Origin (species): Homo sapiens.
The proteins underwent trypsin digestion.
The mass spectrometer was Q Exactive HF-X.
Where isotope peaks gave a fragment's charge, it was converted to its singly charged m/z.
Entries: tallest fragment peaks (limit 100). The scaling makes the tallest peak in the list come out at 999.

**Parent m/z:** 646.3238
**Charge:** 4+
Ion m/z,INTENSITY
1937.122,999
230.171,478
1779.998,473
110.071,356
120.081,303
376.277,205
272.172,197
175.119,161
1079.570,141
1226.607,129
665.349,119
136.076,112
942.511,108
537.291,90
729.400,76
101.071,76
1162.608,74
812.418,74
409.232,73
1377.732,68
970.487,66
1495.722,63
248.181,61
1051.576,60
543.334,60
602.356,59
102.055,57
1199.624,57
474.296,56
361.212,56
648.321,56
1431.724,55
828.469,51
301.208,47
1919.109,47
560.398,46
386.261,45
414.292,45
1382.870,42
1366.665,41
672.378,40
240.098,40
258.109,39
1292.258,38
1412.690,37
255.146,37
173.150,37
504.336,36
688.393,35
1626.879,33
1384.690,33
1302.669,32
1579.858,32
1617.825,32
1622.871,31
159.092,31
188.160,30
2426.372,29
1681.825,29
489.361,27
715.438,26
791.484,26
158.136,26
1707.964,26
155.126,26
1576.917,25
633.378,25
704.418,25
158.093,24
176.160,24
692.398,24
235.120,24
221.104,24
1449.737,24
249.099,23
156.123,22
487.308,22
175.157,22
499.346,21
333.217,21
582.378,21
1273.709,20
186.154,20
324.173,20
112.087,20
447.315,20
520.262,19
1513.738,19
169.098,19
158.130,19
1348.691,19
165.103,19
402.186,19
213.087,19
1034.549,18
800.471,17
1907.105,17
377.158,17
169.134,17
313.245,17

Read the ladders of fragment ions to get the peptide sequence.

Neutral precursor mass: 2581.266 Da, from m/z 646.3238 at charge 4+.

The y series is read from the C-terminus and starts from water plus a proton (19.018):
y1 175.119: +156.101 = R
y2 272.172: +97.053 = P
y3 409.232: +137.060 = H
y4 537.291: +128.059 = Q
y5 665.349: +128.058 = Q
y6 812.418: +147.069 = F
y8 970.487: +158.069 = maybe A + S, or G + T; order not shown
Step from the last y ion to MH+: 1611.79 = residues left unassigned

b-ion ladder, read starting at the N-terminus, from a single proton (1.007):
b1 301.208: +300.201 = A with the terminal +229.16
b2 414.292: +113.084 = L/I
b3 543.334: +129.042 = E
b4 672.378: +129.044 = E
b5 729.400: +57.022 = G
b6 828.469: +99.069 = V
b7 942.511: +114.042 = N
b8 1079.570: +137.059 = H
b9 1226.607: +147.037 = M(+15.99)
b10 1412.690: +186.083 = W
b11 1513.738: +101.048 = T

Across the two ladders, b 1513.738 to the complement of y 970.487: 99.06 = V

These steps get as far as (+229.16)-ALEEGVNHM(+15.99)WTV(158.069 Da)FQQHPR, leaving the gaps open. Each L may be isoleucine.

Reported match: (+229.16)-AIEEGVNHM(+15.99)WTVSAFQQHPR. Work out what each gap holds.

SA weighs 158.069, for the gap of 158.069.
Its calculated mass is 2581.270 Da, and the precursor gives 2581.266.

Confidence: 99%
Fragment annotation: 101.071 [imm. Q], 102.055 [imm. E], 110.071 [imm. H], 112.087 [imm. R-NH3], 120.081 [imm. F], 158.093 [y1-NH3], 159.092 [imm. W], 175.119 [y1], 230.171 [intact tag], 255.146 [y2-NH3], 272.172 [y2], 301.208 [b1], 409.232 [y3], 414.292 [b2], 520.262 [y4-NH3], 537.291 [y4], 543.334 [b3], 648.321 [y5-NH3], 665.349 [y5], 672.378 [b4], 729.400 [b5], 800.471 [a6], 812.418 [y6], 828.469 [b6], 942.511 [b7], 970.487 [y8], 1051.576 [a8], 1079.570 [b8], 1162.608 [b9-CH4SO], 1226.607 [b9], 1348.691 [b10-CH4SO], 1384.690 [a10], 1412.690 [b10], 1449.737 [b11-CH4SO], 1495.722 [b11-H2O], 1513.738 [b11], 1681.825 [b13-H2O]